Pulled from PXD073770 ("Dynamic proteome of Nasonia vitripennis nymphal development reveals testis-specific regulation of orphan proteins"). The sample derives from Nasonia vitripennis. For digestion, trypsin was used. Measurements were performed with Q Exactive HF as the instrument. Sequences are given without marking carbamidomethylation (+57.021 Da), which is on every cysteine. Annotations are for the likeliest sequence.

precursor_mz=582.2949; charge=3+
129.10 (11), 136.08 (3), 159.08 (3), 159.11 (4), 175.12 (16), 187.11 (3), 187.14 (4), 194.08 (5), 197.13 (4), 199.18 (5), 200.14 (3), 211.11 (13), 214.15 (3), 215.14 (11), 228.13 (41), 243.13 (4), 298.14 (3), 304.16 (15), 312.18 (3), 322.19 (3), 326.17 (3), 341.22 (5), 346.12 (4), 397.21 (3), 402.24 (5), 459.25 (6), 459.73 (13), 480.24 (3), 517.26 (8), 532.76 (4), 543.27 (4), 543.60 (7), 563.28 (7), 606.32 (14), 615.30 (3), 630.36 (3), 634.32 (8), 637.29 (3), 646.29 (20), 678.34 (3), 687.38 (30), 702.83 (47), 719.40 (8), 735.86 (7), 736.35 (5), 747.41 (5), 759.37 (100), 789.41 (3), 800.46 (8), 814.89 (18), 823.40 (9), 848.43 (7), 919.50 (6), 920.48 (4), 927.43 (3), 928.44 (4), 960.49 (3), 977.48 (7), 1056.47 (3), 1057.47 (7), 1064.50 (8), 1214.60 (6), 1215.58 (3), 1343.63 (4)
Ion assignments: {"y1": 175.12, "y2": 304.16, "y7²⁺": 459.73, "y10²⁺": 646.29, "y11²⁺": 702.83, "y12²⁺": 759.37, "y13²⁺": 823.40, "b2": 228.13, "b3": 341.22, "y10-H2O²⁺": 637.29, "y13-NH3²⁺": 814.89, "b2-NH3": 211.11, "a2": 200.14, "internal IE-CO": 215.14, "internal IE": 243.13, "internal SEE": 346.12}
Interpretation: VQIIEEDLERSEER (99%)
Mods: none; Molecular formula: C72H121N21O29; Monoisotopic mass: 1743.8639 Da; Precursor mass error: -0.6 ppm; Intensity explained: 55%; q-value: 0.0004; From protein: Tropomyosin-1 (100113505, A0A7M7TD49); Protein positions: 92-105; Order not fixed by the main ion series: E5-D7, L8-E12